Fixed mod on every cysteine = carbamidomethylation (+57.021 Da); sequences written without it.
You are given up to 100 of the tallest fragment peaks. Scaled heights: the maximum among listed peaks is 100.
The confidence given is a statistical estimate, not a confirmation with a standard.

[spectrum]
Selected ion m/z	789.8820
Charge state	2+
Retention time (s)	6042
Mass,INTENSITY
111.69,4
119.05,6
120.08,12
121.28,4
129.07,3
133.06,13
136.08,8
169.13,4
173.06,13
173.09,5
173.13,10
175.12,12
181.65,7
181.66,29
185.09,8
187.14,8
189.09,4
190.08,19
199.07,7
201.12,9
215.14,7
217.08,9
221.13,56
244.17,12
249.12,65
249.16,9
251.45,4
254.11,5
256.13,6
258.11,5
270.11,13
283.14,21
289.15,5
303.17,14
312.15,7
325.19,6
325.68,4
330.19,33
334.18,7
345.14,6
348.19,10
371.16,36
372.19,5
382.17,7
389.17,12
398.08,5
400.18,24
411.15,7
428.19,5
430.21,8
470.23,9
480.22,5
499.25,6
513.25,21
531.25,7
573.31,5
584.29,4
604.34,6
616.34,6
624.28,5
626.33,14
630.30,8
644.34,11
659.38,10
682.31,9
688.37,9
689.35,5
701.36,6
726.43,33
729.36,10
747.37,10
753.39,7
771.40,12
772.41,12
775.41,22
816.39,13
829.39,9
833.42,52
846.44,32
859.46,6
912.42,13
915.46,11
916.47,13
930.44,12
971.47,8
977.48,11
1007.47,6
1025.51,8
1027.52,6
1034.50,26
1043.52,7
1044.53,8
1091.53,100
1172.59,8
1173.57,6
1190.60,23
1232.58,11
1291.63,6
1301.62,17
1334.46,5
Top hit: DTATVGGMASTNAGGLR
ID confidence: 0.99
Formula: C62H107N21O25S | Matched intensity: 26% | Bond coverage: 8 of 16 | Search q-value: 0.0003 | Organism: Mycobacterium tuberculosis | Observed mass: 1577.749 Da
Annotated peaks: {"175.12": "y1+", "189.09": "a2+", "199.07": "b2-H2O+", "217.08": "b2+", "270.11": "b3-H2O+", "371.16": "b4-H2O+", "389.17": "b4+", "470.23": "b5-H2O+", "775.41": "y8+", "846.44": "y9+", "977.48": "y10+", "1034.50": "y11+", "1091.53": "y12+", "1172.59": "y13-H2O+", "1173.57": "y13-NH3+", "1190.60": "y13+"}

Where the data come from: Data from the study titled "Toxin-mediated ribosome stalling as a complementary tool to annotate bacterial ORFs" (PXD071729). Sampled organism(s): Mycobacterium tuberculosis H37Rv. The peptides come from proteins digested with trypsin. Tandem mass spectra were obtained on Orbitrap Eclipse.